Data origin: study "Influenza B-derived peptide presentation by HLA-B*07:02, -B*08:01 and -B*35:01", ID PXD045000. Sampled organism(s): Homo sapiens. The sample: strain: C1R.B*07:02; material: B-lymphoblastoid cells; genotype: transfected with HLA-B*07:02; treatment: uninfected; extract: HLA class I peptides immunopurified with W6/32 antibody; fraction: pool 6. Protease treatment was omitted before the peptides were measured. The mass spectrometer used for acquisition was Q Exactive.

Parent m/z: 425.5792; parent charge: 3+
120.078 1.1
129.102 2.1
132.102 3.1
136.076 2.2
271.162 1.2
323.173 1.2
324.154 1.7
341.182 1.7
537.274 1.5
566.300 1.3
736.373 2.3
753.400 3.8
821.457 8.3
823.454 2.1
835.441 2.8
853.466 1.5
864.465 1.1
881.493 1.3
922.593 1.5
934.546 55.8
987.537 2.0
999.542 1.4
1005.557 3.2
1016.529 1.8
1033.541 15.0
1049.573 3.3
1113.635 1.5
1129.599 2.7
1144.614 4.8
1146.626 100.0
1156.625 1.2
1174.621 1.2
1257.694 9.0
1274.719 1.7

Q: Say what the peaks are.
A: y1 +L 132.102; y6 821.457; y7 +L 934.546; y8 +D 1049.573; y9 +P 1146.626; b3 +KPD 341.182; b7 881.493; y9-NH3 1129.599; b3-H2O 323.173; b3-NH3 324.154; b7-NH3 864.465; prec 1274.719; int PDLRRD 753.400; immonium Y 136.076

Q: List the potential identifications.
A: KPDLRRDVYL
Certainty: 0.99

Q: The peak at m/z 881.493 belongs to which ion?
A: Peak at m/z 881.493, assigned b7: the first 7 residues (KPDLRRD), charge 1+.

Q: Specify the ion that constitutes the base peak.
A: m/z 1146.626 corresponds to y9, i.e. the last 9 residues (PDLRRDVYL), charge 1+.

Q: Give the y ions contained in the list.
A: y1, y6, y7, y8 and y9.